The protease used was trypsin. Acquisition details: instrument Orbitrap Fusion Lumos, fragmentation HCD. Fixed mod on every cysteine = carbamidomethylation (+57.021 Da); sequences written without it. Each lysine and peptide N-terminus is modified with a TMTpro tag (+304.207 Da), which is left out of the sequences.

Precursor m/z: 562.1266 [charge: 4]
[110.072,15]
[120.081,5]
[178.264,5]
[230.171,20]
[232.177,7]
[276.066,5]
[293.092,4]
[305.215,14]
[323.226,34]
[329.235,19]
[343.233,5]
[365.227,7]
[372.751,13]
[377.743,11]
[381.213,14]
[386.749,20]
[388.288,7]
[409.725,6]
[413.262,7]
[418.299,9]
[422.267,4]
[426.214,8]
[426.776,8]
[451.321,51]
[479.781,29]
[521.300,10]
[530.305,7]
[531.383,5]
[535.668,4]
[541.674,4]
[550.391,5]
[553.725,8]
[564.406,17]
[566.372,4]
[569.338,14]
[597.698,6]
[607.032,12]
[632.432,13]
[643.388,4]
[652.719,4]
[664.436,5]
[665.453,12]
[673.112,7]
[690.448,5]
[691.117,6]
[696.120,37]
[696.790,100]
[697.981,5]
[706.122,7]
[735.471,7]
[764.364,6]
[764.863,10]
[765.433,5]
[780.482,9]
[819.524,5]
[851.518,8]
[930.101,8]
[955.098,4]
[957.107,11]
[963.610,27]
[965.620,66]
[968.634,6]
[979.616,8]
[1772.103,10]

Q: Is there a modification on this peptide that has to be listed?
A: Modifications to report: none.

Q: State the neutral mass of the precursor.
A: By the relation M = (m/z − 1.00728) × 4, M is 2244.477 Da.

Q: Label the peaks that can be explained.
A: 451.321 [y1], 550.391 [y2], 664.436 [y3], 735.471 [y4], 426.776 [b2(2+)], 965.620 [b3], 305.215 [whole tag]

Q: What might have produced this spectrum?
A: KDLLKANVK
Conf.: 99%

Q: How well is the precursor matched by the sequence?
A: Referenced to the computed m/z of 562.1242, the error is +4.3 ppm.